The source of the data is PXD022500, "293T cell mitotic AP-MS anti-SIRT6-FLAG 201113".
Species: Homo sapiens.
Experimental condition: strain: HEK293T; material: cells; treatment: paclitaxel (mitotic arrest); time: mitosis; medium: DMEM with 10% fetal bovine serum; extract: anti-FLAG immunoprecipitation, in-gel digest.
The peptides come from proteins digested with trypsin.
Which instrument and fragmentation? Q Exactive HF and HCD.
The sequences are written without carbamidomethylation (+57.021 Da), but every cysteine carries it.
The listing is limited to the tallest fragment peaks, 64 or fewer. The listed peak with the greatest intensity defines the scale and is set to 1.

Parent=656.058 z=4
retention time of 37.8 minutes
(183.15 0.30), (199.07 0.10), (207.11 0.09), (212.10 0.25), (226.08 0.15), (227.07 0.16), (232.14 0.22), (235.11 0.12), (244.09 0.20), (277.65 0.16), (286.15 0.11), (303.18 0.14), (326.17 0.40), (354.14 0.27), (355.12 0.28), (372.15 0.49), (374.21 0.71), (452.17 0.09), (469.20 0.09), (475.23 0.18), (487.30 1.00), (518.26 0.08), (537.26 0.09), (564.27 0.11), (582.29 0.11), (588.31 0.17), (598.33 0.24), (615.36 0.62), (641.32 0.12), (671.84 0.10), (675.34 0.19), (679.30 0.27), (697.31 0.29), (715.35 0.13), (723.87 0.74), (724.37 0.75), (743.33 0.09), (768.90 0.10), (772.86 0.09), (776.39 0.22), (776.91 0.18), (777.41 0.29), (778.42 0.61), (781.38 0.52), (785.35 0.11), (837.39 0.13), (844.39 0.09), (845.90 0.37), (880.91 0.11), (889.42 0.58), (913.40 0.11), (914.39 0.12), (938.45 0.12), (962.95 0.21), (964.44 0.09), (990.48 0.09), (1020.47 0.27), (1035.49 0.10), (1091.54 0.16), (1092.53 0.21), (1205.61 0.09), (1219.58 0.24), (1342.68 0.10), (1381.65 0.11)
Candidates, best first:
  QDQPIDFSEDARPSPCYQLAQR, 99%
Chemical formula: C111H169N33O39S
Theoretical neutral mass: 2620.1976 Da
Intensity explained: 75%
Backbone bonds with an ion: 17 of 21
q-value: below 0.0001
Species: Homo sapiens
Precursor neutral mass: 2620.203 Da
Order not shown by the fragments: Q1-D2, A11-R12, P13-S14, Q21-R22
Identified fragments: 487.30 is y4, 724.37 is y12^2+ 13C, 723.87 is y12^2+, 374.21 is y3, 615.36 is y5, 778.42 is y6, 889.42 is y15^2+, 781.38 is y13^2+, 372.15 is b3, 326.17 is internal-PID, 845.90 is y14^2+, 697.31 is b6, 355.12 is b3-NH3, 354.14 is b3-H2O, 679.30 is b6-H2O, 1020.47 is y17^2+, 598.33 is y5-NH3, 1219.58 is y10, 962.95 is y16^2+, 244.09 is b2, 227.07 is b2-NH3, 226.08 is b2-H2O, 303.18 is y2, 715.35 is y12-NH3^2+, 837.39 is y14-NH3^2+, 235.11 is internal-FS, 938.45 is y7, 914.39 is b8-NH3, 913.40 is b8-H2O, 880.91 is y15-NH3^2+, 286.15 is y2-NH3, 785.35 is b14-NH3^2+, 582.29 is b5, 564.27 is y14^3+, 772.86 is y13-NH3^2+, 452.17 is b4-NH3, 844.39 is b7, 207.11 is internal-FS-CO, 469.20 is b4, 518.26 is y8^2+